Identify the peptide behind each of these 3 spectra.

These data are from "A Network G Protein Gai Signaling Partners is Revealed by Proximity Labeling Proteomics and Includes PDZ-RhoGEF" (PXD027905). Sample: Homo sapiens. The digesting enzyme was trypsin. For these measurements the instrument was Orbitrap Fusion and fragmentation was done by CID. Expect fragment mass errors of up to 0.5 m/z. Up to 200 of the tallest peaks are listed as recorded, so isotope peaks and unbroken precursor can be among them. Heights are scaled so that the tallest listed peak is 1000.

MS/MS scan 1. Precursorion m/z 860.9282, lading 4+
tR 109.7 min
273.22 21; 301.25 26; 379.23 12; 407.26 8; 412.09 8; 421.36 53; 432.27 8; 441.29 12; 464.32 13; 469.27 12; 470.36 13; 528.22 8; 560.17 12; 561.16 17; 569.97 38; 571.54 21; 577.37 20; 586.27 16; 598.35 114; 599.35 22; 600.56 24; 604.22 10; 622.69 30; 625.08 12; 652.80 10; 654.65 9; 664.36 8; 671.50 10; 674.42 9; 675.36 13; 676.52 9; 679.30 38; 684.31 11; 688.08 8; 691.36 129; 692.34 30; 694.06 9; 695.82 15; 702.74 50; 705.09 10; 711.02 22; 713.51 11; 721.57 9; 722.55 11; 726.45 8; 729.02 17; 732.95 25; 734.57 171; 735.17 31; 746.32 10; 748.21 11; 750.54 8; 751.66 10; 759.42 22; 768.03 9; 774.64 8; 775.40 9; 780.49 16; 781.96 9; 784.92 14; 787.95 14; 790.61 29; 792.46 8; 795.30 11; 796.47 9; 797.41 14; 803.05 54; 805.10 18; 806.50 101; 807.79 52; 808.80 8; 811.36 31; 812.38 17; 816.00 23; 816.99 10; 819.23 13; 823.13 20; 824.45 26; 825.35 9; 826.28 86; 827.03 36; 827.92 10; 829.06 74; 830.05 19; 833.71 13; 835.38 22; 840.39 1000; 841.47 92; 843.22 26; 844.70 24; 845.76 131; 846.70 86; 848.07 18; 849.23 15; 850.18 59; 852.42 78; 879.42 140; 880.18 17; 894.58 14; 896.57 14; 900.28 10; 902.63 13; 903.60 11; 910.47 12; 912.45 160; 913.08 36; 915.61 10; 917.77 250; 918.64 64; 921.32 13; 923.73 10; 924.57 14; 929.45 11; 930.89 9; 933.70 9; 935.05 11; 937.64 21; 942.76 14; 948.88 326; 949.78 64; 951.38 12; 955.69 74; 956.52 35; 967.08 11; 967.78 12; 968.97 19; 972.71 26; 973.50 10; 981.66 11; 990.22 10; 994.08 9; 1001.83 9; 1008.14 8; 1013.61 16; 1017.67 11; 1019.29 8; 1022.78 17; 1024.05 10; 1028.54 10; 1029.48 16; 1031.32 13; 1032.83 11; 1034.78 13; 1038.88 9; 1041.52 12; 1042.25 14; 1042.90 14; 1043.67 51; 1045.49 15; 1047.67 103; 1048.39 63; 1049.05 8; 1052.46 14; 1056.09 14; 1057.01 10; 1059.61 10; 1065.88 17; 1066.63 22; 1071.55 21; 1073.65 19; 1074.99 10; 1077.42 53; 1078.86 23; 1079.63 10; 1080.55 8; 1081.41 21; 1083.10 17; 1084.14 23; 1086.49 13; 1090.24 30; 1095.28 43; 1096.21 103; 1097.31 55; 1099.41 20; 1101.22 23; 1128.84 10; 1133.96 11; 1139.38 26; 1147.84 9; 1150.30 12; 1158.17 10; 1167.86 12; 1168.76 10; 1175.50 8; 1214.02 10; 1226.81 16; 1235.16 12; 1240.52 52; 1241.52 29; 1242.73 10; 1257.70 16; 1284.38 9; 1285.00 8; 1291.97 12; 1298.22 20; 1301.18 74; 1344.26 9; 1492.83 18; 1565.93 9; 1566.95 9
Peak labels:
- y5, 577.37
- y6, 691.36
- y7, 806.50
- y10, 1139.38
- y11, 1240.52
- y26 3+, 948.88
- y29 3+, 1047.67
- b1, 301.25
- b4, 598.35
- b6 2+, 421.36
- b19 2+, 1101.22
- b19 3+, 734.57
- b23 3+, 879.42
- b24 3+, 917.77
- b6-NH3, 824.45
- a1, 273.22
- b4 isotope, 599.35
- y6 isotope, 692.34
- b6-NH3 isotope, 825.35
- y11 isotope, 1241.52
Rank 1: (+229.16)-APAESRPFGTLPPRPPGQDTSMDDNPFGTR [strong, 95%]
Precursor mass error: +1.6 ppm
Bonds covered: 8 of 29

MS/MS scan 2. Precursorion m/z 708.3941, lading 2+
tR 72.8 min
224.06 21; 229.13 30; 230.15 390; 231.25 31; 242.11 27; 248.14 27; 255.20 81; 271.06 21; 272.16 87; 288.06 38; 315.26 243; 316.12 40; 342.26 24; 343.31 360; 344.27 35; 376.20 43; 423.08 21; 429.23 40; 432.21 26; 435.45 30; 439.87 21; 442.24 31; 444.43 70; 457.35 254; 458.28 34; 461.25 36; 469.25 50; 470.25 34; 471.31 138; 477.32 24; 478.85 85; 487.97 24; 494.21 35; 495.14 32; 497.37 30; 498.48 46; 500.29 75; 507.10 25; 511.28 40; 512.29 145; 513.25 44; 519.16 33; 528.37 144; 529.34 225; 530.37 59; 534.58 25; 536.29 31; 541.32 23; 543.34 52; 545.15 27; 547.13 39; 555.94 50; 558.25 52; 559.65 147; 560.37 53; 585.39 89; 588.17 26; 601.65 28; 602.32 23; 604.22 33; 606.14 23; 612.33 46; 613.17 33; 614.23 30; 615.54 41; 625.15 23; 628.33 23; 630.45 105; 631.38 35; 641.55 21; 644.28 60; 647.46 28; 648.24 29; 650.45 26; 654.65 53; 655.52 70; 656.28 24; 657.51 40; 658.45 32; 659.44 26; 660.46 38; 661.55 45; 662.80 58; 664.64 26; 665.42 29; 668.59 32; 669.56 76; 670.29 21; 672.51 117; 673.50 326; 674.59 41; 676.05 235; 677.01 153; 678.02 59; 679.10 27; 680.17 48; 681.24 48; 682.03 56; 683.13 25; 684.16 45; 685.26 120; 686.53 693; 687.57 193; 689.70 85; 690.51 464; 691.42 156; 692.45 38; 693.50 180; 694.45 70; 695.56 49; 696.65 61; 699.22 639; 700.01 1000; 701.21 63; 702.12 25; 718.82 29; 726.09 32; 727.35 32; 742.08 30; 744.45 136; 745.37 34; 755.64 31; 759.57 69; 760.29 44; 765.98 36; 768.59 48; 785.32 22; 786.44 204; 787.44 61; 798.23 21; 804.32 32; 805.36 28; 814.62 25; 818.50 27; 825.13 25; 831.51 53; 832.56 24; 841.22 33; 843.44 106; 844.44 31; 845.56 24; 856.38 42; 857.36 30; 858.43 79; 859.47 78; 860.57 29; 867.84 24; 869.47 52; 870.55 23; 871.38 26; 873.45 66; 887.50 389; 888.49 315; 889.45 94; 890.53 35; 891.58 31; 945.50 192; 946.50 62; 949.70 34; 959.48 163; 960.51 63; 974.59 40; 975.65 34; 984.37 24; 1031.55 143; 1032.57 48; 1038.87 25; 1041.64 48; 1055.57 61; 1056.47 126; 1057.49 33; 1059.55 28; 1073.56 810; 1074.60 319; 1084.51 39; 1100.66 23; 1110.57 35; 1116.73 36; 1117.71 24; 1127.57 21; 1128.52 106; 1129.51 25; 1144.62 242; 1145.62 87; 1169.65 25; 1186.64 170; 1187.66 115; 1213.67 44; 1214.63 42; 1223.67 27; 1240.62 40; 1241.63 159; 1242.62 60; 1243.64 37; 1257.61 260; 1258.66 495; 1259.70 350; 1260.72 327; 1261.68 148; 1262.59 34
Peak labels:
- y4, 432.21
- y5, 529.34
- y6, 630.45
- y7, 744.45
- y9, 888.49
- y10, 959.48
- y11, 1073.56
- b1, 343.31
- b2, 457.35
- b3, 528.37
- b4, 585.39
- b5, 672.51
- b6, 786.44
- b7, 887.50
- b9, 1041.64
- b10, 1128.52
- b11, 1241.63
- y5-NH3, 512.29
- y6-H2O, 612.33
- y10-H2O 2+, 471.31
- y11-H2O, 1055.57
- b7-H2O, 869.47
- b10-H2O, 1110.57
- b11-H2O, 1223.67
- a1, 315.26
- p-H2O 2+, 699.22
- b2 isotope, 458.28
- y5-NH3 isotope, 513.25
- y5 isotope, 530.37
- y6 isotope, 631.38
- y7 isotope, 745.37
- b6 isotope, 787.44
- y9 isotope, 889.45
- y10 isotope, 960.51
- y11 isotope, 1074.60
- b10 isotope, 1129.51
- b11 isotope, 1242.62
Rank 1: (+229.16)-INAGSNTPGSIR [very strong, 99%]
Precursor mass error: +0.4 ppm
Bonds covered: 11 of 11

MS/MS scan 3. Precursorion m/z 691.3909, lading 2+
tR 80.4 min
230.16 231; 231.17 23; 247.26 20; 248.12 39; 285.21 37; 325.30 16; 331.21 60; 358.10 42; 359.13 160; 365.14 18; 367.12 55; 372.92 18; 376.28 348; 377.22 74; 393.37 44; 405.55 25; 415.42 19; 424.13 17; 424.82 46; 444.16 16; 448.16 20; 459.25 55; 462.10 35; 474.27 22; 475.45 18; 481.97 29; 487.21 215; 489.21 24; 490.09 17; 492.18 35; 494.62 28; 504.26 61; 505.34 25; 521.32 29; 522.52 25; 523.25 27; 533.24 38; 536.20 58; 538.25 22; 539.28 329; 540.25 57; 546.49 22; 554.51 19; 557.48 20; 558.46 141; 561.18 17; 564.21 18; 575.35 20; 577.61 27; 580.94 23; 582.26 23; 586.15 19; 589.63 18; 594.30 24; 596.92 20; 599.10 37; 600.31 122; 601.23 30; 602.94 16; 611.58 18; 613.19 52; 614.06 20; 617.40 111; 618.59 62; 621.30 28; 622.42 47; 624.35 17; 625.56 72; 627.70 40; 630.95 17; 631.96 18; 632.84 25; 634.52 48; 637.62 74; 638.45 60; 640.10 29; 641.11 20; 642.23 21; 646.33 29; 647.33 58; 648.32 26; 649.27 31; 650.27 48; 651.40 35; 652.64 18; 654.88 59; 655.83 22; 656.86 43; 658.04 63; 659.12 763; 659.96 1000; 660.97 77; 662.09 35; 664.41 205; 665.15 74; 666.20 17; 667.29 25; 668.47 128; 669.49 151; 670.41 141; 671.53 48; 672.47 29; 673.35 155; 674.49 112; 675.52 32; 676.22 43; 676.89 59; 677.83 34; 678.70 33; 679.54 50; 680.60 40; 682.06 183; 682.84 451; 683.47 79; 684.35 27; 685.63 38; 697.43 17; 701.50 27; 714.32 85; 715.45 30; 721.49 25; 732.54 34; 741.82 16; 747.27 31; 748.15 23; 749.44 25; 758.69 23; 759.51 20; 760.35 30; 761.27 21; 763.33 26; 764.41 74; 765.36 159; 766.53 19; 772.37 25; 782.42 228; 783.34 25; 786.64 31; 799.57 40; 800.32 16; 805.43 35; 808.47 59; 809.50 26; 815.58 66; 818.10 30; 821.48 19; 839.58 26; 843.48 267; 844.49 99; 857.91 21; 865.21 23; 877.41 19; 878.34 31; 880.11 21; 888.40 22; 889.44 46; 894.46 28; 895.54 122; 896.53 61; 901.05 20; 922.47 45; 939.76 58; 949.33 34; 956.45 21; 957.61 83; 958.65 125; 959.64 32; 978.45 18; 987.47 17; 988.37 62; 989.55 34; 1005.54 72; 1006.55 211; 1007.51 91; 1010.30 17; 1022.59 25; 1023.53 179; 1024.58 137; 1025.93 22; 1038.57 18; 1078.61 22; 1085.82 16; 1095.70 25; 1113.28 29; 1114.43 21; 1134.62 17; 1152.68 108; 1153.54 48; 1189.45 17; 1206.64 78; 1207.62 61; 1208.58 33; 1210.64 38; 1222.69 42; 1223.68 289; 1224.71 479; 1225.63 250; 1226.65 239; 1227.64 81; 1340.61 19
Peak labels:
- y1, 376.28
- y2, 539.28
- y3, 668.47
- y4, 782.42
- y5, 895.54
- y6, 1023.53
- b1, 359.13
- b2, 487.21
- b3, 600.31
- b4, 714.32
- b5, 843.48
- b6, 1006.55
- y4-H2O, 764.41
- y4-NH3, 765.36
- b3-H2O, 582.26
- a1, 331.21
- a2, 459.25
- p-H2O 2+, 682.84
- y1 isotope, 377.22
- y2 isotope, 540.25
- b3 isotope, 601.23
- b4 isotope, 715.45
- y4-NH3 isotope, 766.53
- y4 isotope, 783.34
- b5 isotope, 844.49
- y5 isotope, 896.53
- b6 isotope, 1007.51
- y6 isotope, 1024.58
Rank 1: (+229.16)-EQLNEYK(+229.16) [strong, 90%]
Precursor mass error: +1.3 ppm
Bonds covered: 6 of 6